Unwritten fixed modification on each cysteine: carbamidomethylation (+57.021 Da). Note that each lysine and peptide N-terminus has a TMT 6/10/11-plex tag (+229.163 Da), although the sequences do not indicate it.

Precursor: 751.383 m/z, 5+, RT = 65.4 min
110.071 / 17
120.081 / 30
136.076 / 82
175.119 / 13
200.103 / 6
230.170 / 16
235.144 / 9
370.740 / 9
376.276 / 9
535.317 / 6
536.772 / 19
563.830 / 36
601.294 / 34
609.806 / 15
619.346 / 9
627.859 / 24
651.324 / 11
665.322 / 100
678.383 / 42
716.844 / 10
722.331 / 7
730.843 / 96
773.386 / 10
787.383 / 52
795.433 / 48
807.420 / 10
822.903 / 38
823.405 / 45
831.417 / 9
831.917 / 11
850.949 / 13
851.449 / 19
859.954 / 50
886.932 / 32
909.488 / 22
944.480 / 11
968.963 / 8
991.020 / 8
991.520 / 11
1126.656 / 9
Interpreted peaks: y1+ +R 175.119; y4++ +AHK 370.740; y8+ 1126.656; y8++ 563.830; y9++ +Q 627.859; y10++ +T 678.383; y12++ +SF 795.433; y13++ +E 859.954; y14++ +V 909.488; y15++ +Y 991.020; y20+++ 851.449; b6+ 807.420; b7+ +H 944.480; b8++ +Q 536.772; b9++ +E 601.294; b10++ +Q 665.322; b11++ +M 730.843; b12++ +L 787.383; b13++ +A 822.903; b14++ +Q 886.932; y9-NH3++ 619.346; y13-H2O++ 850.949; b11-NH3++ 722.331; internal AQ 200.103; imm. H 110.071; imm. F 120.081; imm. Y 136.076; intact tag 230.170; b13++ iso1 823.405; y15++ iso1 991.520
ID: AYAANSHQEQMLAQYVESFTQGSIEAHKR
Assignment confidence: almost certain, 99%
Alternative assignments: none
Modified residues: only the fixed ones
Molecular formula: C158[13C]8H256N44[15N]2O51S
Intensity explained: 90%
Bonds covered: 17 of 28
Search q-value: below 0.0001
Measured neutral mass: 3751.879 Da
Order not fixed by the main ion series: A1-S6, S18-F19, G22-E25, A26-K28

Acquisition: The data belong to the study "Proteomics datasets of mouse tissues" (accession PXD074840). Sample organism: Mus musculus. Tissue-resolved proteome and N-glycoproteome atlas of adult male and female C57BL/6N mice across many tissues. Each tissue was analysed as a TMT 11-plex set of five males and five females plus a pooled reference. The sample: strain: C57BL/6N; sex: male and female mixed in TMT set. Protease used: trypsin. The spectra come from Orbitrap Exploris 240, and fragmentation was by HCD.